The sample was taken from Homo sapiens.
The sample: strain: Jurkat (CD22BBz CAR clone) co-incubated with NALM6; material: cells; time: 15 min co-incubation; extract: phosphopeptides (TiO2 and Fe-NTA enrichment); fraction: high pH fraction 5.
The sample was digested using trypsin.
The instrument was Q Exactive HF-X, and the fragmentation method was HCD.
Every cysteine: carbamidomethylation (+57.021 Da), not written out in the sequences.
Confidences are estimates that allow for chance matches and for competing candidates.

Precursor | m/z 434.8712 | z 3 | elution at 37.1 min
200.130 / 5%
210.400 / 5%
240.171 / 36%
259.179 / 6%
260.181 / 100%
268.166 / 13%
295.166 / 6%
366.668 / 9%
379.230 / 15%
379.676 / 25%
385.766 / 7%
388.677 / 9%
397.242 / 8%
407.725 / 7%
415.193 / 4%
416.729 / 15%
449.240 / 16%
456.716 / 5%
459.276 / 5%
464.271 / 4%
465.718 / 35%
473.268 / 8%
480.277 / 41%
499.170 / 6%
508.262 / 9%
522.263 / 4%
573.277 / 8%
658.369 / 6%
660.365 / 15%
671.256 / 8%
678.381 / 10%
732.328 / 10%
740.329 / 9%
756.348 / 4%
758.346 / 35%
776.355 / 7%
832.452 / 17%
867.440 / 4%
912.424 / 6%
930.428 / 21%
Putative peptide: unassigned
Measured neutral mass: 1301.592 Da